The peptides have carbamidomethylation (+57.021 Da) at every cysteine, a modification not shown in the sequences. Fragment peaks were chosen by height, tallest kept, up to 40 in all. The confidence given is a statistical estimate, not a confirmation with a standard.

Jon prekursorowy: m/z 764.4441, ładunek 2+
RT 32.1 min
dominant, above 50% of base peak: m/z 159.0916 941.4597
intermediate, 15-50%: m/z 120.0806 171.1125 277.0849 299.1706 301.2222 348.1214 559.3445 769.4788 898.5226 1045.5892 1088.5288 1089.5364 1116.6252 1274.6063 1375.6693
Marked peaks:
- y5, 559.3445
- y7 +PI, 769.4788
- y8 +E, 898.5226
- y9 +F, 1045.5892
- y10 +A, 1116.6252
- b2 +LG, 171.1125
- GLQ internal, 299.1706
- imm(F), 120.0806
Candidates:
1) LGLQAFEPILIEGK (confidence 0.90)
Modified residues: none; Elemental formula: C72H118N16O20; Calculated mass: 1526.8708 Da; Precursor error: +1.8 ppm; Matched intensity: 38%; Bonds covered: 6 of 13; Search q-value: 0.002; Observed mass: 1526.874 Da; Stretches of unproven order: L1-G2, L3-Q4, P8-I9, L10-K14
Looks chimeric with: M(ox)EAAGAQLMTWFGVACELHR, charge 3, m/z 765.36; its peaks: b2 277.0849, b3 348.1214, y8 941.4597, y9 1088.5288, y10 1274.6063

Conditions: Digestion of the proteins employed trypsin. The instrument in this experiment was Orbitrap Astral.